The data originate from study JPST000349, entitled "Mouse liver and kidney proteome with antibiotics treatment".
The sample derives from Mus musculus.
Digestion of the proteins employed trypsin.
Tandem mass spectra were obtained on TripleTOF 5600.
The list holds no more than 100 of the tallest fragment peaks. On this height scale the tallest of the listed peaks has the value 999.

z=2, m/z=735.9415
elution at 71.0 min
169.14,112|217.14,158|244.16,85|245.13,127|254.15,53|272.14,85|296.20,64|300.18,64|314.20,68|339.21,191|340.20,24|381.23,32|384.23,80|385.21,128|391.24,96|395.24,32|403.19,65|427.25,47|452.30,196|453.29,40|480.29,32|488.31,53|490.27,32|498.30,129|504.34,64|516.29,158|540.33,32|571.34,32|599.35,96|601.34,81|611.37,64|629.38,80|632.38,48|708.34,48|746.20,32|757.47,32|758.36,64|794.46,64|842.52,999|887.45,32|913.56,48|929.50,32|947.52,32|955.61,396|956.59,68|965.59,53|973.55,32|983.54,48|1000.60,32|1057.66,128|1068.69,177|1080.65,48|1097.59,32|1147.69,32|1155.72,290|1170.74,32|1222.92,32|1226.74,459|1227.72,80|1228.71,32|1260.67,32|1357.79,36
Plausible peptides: {"LMASLLPIQLFPK": "99%"}
Molecular formula: C71H119N15O16S
Monoisotopic mass: 1469.8680 Da
Precursor mass error: +0.3 ppm
Bond coverage: 9 of 12
Protein match: Sulfotransferase 2A8 (Sult2a8, Q8BGL3)
Protein positions: 95-107
Observed mass: 1469.868 Da
Order taken from the database: P7-I8, Q9-L10, P12-K13
Peak annotations: 244.16 is y2, 391.24 is y3, 632.38 is y5, 842.52 is y7, 955.61 is y8, 1068.69 is y9, 1155.72 is y10, 1226.74 is y11, 1357.79 is y12, 245.13 is b2, 516.29 is b5, 629.38 is b6, 1080.65 is b10, 1227.72 is b11, 611.37 is b6-H2O, 217.14 is a2, 599.35 is PIQLF internal